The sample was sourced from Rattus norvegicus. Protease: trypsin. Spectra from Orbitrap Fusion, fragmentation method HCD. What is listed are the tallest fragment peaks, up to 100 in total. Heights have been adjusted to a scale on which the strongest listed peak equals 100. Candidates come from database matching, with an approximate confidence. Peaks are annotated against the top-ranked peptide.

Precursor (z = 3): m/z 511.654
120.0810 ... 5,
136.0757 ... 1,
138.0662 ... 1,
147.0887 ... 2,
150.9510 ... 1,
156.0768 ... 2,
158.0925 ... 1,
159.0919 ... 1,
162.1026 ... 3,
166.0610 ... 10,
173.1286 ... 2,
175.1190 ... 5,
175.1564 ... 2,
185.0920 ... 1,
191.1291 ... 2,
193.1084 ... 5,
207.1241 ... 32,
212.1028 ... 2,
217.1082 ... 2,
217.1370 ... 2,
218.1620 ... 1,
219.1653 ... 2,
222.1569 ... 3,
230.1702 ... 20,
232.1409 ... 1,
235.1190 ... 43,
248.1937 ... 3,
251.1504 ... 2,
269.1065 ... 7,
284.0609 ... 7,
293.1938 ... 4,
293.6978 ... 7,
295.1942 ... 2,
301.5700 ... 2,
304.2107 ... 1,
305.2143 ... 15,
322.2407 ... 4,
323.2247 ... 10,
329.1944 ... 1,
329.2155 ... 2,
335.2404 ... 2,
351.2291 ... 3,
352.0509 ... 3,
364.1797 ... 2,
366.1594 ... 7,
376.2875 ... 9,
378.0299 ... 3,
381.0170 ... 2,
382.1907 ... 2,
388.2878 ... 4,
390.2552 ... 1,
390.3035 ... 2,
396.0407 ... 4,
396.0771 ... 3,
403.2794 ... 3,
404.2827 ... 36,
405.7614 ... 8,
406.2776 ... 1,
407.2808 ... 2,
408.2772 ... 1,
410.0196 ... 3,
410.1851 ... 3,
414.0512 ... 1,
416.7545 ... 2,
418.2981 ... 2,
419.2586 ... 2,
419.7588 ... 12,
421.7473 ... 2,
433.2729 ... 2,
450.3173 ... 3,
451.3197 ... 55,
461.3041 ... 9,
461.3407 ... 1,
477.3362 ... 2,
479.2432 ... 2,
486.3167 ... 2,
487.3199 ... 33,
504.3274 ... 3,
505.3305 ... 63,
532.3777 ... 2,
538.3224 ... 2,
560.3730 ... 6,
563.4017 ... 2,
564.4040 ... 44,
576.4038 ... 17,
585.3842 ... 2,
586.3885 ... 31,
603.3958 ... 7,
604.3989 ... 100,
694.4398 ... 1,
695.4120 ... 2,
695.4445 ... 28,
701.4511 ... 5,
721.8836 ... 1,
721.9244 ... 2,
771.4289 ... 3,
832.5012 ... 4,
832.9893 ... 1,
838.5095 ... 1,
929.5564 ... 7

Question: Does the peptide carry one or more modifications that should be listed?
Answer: Yes. Mods: a TMTpro tag on the N-terminus and a TMTpro tag on K8.

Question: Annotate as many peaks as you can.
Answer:
internal PH-CO: 207.1241
internal PH: 235.1190
internal HM: 269.1065
tag ion: 305.2143
internal PHM: 366.1594
a(1): 376.2875
internal HMI: 382.1907
b(1): 404.2827
y(4)^2+: 416.7545
b(5)^2+: 419.7588
y(1): 451.3197
a(2): 477.3362
internal PHMI: 479.2432
b(2)-H2O: 487.3199
b(2): 505.3305
y(2): 564.4040
a(3): 576.4038
b(3)-H2O: 586.3885
b(3): 604.3989
y(3): 695.4445
b(4): 701.4511
y(4): 832.5012
b(5): 838.5095
y(5): 929.5564

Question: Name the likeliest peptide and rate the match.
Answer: (tmtpro)-VTVPHMIK(tmtpro) (very high)

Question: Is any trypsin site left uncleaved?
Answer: None.